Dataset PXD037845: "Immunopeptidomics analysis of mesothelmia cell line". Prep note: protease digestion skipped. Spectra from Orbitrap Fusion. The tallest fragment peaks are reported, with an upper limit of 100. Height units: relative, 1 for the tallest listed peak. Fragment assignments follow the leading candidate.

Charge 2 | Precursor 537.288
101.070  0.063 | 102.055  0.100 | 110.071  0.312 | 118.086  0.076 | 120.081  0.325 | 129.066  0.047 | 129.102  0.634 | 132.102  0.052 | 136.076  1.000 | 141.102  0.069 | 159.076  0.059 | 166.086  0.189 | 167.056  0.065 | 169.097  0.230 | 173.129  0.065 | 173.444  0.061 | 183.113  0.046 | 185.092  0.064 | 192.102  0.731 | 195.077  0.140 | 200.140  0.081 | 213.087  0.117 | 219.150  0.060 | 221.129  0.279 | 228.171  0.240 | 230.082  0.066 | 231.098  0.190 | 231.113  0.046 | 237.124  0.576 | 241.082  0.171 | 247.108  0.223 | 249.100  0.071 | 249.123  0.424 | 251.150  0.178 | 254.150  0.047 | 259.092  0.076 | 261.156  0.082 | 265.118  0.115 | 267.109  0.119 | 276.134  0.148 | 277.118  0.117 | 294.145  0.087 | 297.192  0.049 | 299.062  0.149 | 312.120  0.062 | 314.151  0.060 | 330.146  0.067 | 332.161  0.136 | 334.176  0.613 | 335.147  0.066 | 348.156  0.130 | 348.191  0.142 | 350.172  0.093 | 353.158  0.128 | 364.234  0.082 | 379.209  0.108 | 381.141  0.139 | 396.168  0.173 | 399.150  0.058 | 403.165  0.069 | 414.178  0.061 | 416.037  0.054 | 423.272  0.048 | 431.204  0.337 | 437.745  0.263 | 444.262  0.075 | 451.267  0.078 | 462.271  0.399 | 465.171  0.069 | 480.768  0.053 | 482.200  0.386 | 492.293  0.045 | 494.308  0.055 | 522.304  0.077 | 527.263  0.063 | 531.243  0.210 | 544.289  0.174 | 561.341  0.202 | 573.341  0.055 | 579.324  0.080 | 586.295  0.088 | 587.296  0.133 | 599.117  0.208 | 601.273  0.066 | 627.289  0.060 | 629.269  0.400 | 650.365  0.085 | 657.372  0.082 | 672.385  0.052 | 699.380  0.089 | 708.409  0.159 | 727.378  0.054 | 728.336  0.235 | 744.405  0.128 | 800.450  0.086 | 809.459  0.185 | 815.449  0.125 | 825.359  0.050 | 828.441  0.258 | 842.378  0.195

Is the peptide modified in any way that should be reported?
No modifications to list.

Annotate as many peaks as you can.
y1 = 166.086, y2 = 237.124, y3 = 334.176, y4 = 462.271, y5 = 561.341, y6 = 708.409, y7 = 809.459, b2 = 265.118, y4-H2O = 444.262, b2-H2O = 247.108, b3-H2O = 348.156, int KPA = 297.192, int TTF-H2O = 332.161, int TFV = 348.191, int TTF = 350.172, imm. F = 120.081, imm. Y = 136.076

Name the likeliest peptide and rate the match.
1. YTTFVKPAF [very strong]
Apparently also in the isolation window: EEASLLHQF (2+), giving b2 = 259.092, y2 = 294.145, y3 = 431.204, y4 = 544.289, y5 = 657.372, y6 = 744.405